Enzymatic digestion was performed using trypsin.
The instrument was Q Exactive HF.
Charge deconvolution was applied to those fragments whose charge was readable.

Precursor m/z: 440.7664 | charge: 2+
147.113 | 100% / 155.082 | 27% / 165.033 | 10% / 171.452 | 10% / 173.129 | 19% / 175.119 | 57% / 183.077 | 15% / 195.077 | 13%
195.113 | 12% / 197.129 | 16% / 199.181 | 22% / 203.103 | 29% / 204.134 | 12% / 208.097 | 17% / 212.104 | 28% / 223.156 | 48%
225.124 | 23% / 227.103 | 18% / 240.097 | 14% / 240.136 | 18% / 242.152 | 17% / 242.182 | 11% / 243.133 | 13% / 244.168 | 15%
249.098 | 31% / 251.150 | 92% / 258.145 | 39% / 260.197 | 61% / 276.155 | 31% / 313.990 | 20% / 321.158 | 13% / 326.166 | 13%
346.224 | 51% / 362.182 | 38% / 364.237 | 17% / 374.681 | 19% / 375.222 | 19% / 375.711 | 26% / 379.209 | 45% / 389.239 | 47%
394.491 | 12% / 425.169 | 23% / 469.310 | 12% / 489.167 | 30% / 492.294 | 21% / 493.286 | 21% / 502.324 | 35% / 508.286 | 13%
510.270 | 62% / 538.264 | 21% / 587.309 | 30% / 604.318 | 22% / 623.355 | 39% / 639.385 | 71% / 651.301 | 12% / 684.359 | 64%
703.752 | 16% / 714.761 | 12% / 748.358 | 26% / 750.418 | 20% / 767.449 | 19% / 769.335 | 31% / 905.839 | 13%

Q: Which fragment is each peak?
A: 147.113 is y1, 225.124 is b2-NH3, 242.152 is b2, 258.145 is y2-H2O, 276.155 is y2, 362.182 is b3-NH3, 364.237 is int(HLL), 375.222 is y6-H2O^2+, 375.711 is y6-NH3^2+, 379.209 is b3, 389.239 is y3, 492.294 is b4, 502.324 is y4, 639.385 is y5, 750.418 is y6-NH3, 767.449 is y6

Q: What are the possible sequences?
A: LQHLLEK
Certainty: 99%